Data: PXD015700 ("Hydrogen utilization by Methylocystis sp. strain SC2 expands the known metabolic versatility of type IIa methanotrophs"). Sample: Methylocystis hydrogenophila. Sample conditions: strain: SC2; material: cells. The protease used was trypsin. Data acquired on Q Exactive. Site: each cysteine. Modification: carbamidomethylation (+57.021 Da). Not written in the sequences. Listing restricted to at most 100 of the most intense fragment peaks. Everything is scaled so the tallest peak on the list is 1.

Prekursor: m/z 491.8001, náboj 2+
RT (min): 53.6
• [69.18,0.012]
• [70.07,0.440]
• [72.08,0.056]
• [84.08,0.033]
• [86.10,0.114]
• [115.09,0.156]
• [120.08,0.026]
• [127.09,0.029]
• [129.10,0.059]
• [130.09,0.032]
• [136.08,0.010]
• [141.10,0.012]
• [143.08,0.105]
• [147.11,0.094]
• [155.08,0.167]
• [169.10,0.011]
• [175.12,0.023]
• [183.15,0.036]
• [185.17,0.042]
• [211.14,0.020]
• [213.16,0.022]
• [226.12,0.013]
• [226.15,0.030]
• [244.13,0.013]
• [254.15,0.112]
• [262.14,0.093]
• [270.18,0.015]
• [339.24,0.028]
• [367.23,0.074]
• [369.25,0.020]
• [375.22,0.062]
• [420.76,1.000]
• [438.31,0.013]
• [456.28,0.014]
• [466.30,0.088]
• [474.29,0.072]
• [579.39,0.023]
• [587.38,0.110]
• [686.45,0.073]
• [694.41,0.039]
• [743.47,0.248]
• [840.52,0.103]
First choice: AAPGVLVIDK (prob. 99%)
Molecular formula: C45H79N11O13
Monoisotopic mass: 981.5859 Da
Intensity explained: 94%
Cleavages seen: 9 of 9
Source protein: Aspartate-semialdehyde dehydrogenase (asd, A0ABX6EF41)
Fragment ions:
y8^2 420.76
Imm-P 70.07
y7 743.47
int. PG 155.08
a2 115.09
Imm-L/I 86.10
int. PGV 254.15
y5 587.38
b2 143.08
y8 840.52
y1 147.11
y2 262.14
int. PGVLV 466.30
int. PGVL 367.23
y6 686.45
y4 474.29
y3 375.22
y1-18 129.10
Imm-V 72.08
int. VL-28 185.17
Imm-K-17 84.08
y1-17 130.09
int. PG-28 127.09
int. PGVLVI 579.39
int. VL 213.16
int. GVLV 369.25
int. GVL 270.18
y9^2 456.28
y2-18 244.13
int. APG 226.12
int. AP-28 141.10
int. AP 169.10